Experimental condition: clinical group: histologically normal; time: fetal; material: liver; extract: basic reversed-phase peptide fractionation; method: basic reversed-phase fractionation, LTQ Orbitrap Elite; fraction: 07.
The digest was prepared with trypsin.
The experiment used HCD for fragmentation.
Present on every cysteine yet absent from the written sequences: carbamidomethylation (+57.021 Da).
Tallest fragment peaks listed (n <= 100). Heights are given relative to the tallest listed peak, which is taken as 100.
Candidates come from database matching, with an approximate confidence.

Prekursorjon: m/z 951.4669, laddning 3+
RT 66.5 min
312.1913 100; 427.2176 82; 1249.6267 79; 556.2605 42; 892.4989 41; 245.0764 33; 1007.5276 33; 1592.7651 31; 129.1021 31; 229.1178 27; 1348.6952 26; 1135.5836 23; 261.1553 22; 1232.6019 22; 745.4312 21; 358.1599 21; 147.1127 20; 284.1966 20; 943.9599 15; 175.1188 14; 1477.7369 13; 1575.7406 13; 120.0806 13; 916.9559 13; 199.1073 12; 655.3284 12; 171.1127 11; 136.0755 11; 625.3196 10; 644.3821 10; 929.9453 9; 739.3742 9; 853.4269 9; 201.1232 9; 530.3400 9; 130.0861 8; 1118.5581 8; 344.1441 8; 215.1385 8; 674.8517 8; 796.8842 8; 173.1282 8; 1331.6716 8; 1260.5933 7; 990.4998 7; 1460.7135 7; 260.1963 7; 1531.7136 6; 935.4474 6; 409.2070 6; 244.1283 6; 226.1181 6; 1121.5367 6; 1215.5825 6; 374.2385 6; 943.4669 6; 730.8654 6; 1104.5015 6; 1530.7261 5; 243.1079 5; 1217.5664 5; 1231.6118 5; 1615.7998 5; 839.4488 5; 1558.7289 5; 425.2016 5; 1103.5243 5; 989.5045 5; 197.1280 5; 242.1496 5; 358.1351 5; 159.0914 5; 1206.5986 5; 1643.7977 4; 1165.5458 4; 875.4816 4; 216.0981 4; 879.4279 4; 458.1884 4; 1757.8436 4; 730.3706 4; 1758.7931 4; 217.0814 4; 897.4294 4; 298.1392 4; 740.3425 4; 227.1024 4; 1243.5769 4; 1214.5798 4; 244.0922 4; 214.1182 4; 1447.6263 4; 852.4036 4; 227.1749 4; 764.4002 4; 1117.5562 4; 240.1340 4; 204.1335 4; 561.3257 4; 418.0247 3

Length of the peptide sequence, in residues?
24 residues long.

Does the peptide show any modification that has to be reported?
Modifications to report: none.

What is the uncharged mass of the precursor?
That works out to 2851.379 Da: (m/z − 1.00728) × 3.

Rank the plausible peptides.
CPSGCRMKGLIDEVNQDFTNRINK
Confidence: near certain, 99%

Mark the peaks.
F immonium 120.08, y1-H2O+ 129.10, y1-NH3+ 130.09, y1+ 147.11, internal-GL 171.11, internal-ID-CO 201.12, internal-VN 214.12, internal-TN 216.10, internal-DE-CO 217.08, internal-LI 227.17, internal-ID 229.12, internal-NQ 243.11, internal-QD 244.09, y2-NH3+ 244.13, internal-DE 245.08, y2+ 261.16, internal-GLI 284.20, internal-DEV 344.14, internal-NQD 358.14, internal-IDE 358.16, y3+ 374.24, internal-DEVN 458.19, y4+ 530.34, y10++ 625.32, y5+ 644.38, y11++ 674.85, y12-H2O++ 730.37, y12-NH3++ 730.87, y12++ 739.37, y6+ 745.43, y13++ 796.88, y14++ 853.43, y7+ 892.50, y8-NH3+ 990.50, y8+ 1007.53, y9-NH3+ 1118.56, y9+ 1135.58, y10-H2O+ 1231.61, y10-NH3+ 1232.60, b11-NH3+ 1243.58, y10+ 1249.63, b11+ 1260.59, y11-NH3+ 1331.67, y11+ 1348.70, y12-NH3+ 1460.71, y12+ 1477.74, y13-NH3+ 1575.74, y13+ 1592.77